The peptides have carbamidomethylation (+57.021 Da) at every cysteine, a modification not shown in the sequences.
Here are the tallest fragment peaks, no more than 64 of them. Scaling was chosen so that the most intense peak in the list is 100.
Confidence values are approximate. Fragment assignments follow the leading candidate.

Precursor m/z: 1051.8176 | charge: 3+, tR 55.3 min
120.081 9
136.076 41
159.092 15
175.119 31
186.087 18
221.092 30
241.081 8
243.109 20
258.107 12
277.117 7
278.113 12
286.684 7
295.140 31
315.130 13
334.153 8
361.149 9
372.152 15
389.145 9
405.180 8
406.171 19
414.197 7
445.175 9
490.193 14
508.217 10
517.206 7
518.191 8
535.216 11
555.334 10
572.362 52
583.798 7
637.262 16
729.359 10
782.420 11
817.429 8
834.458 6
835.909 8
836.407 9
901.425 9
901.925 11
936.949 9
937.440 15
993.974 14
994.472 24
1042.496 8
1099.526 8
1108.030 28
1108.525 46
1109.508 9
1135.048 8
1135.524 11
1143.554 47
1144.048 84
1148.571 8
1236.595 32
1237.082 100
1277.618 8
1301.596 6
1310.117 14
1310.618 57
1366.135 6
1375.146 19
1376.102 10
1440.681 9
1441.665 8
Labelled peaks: 175.119 [y1 +R] | 572.362 [y4 +QLR] | 286.684 [y4^2] | 834.458 [y6 +FD] | 729.359 [y11^2] | 835.909 [y13^2 +NV] | 901.425 [y14^2 +M] | 936.949 [y15^2 +A] | 993.974 [y16^2 +N] | 1108.030 [y18^2 +DL] | 1143.554 [y19^2 +A] | 1236.595 [y20^2 +W] | 1310.117 [y21^2 +F] | 221.092 [b2 +YG] | 278.113 [b3 +G] | 406.171 [b4 +Q] | 535.216 [b5 +E] | 555.334 [y4-17] | 817.429 [y6-17] | 1148.571 [y9-17] | 1277.618 [y10-17] | 1440.681 [y11-17] | 1301.596 [y21-17^2] | 1366.135 [y22-17^2] | 389.145 [b4-17] | 517.206 [b5-18] | 518.191 [b5-17] | 186.087 [internal-GQ] | 243.109 [internal-GGQ] | 258.107 [internal-QE] | 277.117 [internal-EF] | 315.130 [internal-GQE] | 334.153 [internal-FW] | 372.152 [internal-GGQE] | 405.180 [internal-QEF] | 414.197 [internal-ADLN] | 120.081 [imm. F] | 136.076 [imm. Y] | 159.092 [imm. W] | 836.407 [y13^2 13C] | 901.925 [y14^2 13C] | 994.472 [y16^2 13C] | 1108.525 [y18^2 13C] | 1144.048 [y19^2 13C]
Best candidate: YGGQEFWADLNAMNVYETTEFDQLRR
Reliability: confident, 99%
Error: +0.4 ppm | Observed mass: 3152.431 Da

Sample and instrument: Experimental condition: run type: standard. Fragmented using HCD. Sample: chemically synthesised peptides.